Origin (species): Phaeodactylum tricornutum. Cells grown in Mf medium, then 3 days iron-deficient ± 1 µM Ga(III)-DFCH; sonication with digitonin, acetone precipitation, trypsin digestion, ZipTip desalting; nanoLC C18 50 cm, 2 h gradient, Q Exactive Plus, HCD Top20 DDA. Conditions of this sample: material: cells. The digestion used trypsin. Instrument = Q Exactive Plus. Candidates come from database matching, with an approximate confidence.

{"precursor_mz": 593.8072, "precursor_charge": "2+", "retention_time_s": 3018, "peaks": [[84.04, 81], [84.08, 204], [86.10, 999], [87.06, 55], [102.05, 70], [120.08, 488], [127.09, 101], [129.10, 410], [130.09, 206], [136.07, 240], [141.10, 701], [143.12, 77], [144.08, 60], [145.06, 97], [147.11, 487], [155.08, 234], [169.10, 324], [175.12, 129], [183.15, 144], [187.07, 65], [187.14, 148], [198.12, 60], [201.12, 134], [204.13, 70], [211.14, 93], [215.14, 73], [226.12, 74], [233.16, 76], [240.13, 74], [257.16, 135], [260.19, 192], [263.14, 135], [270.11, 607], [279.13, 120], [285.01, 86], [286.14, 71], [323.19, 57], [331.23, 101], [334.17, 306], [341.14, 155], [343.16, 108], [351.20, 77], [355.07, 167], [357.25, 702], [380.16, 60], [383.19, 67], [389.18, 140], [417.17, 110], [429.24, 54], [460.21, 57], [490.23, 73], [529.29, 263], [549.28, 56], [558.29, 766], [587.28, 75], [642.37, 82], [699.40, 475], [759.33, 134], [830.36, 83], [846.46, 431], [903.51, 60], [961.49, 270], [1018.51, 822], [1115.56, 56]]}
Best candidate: APGDFGLD(+57.02)PLK
Estimated probability: 90%
PTMs: carbamidomethylation on D8 | Molecular formula: C54H83N13O17 | Calculated mass: 1185.6030 Da | Mass error: -2.6 ppm | Share of listed intensity explained: 76% | Backbone bonds with an ion: 10 of 10 | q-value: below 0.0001 | Species: Phaeodactylum tricornutum | Observed mass: 1185.600 Da
Peak annotations: [(147.11, "y1"), (260.19, "y2"), (357.25, "y3"), (529.29, "y4"), (642.37, "y5"), (699.40, "y6"), (846.46, "y7"), (961.49, "y8"), (1018.51, "y9"), (1115.56, "y10"), (558.29, "y10++"), (169.10, "b2"), (226.12, "b3"), (341.14, "b4"), (830.36, "b8"), (129.10, "y1-H2O"), (130.09, "y1-NH3"), (549.28, "y10-H2O++"), (141.10, "a2"), (198.12, "a3"), (127.09, "internal PG-CO"), (155.08, "internal PG"), (183.15, "internal PL-CO"), (211.14, "internal PL"), (270.11, "internal D(+57.02)P"), (286.14, "internal LD(+57.02)"), (343.16, "internal GLD(+57.02)"), (383.19, "internal LD(+57.02)P"), (417.17, "internal PGDF"), (490.23, "internal FGLD(+57.02)"), (587.28, "internal PGDFGL"), (84.08, "Imm-K-NH3"), (86.10, "Imm-L/I"), (120.08, "Imm-F")]